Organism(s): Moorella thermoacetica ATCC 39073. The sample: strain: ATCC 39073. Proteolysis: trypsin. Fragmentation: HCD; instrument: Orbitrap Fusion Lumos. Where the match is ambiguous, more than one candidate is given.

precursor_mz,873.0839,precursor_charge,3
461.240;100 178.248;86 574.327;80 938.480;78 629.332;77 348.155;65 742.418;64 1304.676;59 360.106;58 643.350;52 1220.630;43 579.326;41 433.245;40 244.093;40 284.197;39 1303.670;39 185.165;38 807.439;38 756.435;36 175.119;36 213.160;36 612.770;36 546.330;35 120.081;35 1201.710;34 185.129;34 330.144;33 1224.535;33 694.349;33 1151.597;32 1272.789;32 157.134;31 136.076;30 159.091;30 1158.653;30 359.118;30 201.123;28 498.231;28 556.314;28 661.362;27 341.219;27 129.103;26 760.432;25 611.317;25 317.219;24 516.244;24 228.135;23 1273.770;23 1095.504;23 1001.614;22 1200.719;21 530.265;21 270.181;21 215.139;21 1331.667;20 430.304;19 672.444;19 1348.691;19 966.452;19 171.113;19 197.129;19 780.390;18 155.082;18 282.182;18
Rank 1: VGIGHGQMGEEELENVMLDFISGR (probable, 90%)
Modifications: none | Calculated mass: 2616.2312 Da | Share of listed intensity explained: 22% | Bonds covered: 11 of 23 | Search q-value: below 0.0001 | Observed mass: 2616.230 Da
Annotated peaks: y1 at 175.119; y5 at 579.326; y6 at 694.349; y7 at 807.439; y8 at 938.480; y10 at 1151.597; b3 at 270.181; b8 at 780.390; b10 at 966.452; b11 at 1095.504; b12 at 1224.535; b12++ at 612.770; a2 at 129.103; internal GIG at 228.135; imm. F at 120.081
Likely interfering peptide: NEDIASLQDTIIIGLK, 2+, precursor 871.98. Ions: b2 at 244.093; y3 at 317.219; b3 at 359.118; y4 at 430.304; y11 at 1200.719